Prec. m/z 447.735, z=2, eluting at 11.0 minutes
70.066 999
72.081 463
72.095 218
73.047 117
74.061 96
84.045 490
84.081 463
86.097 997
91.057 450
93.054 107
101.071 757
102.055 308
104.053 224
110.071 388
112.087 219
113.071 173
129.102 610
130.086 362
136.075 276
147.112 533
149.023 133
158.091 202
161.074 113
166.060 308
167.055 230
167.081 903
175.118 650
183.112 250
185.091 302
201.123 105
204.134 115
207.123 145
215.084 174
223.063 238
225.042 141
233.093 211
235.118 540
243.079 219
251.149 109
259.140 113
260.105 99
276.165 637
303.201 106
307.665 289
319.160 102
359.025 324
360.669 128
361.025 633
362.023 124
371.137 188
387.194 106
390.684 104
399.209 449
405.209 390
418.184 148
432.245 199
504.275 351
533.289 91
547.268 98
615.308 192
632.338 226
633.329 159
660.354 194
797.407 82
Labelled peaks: 147.11 y1, 303.20 y3, 432.25 y4, 547.27 y5, 660.35 y6, 797.41 y7, 399.21 y7^2+, 235.12 b2, 129.10 y1-H2O, 130.09 y1-NH3, 207.12 a2, 70.07 Imm-P, 72.08 Imm-V, 84.05 Imm-E-H2O, 84.08 Imm-K-NH3, 86.10 Imm-L/I, 102.06 Imm-E, 110.07 Imm-H
Assignment: PHLDEGVK
ID confidence: firm
Competing matches: -
PTMs: none
Chemical formula: C39H63N11O13
Monoisotopic mass: 893.4607 Da
Cleavages seen: 6 of 7
Source protein: Metal-binding protein SmbP (smbP, A0A0K2GGB0)
Position in protein: 76-83
Organism: Nitrospira moscoviensis

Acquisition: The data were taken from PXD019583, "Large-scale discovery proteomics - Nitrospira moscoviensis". Source organism: Nitrospira moscoviensis. Recorded for this sample: run type: fraction series; strain: M-1; genome: NZ_CP011801.1; material: cells; medium: NOB mineral salts medium with nitrite; setting: membrane bioreactor, steady state; extract: soluble protein fraction, high pH reversed-phase fractionated; fraction: high pH fraction 1. The enzyme used for digestion was trypsin. Mass spectrometer used: Q Exactive.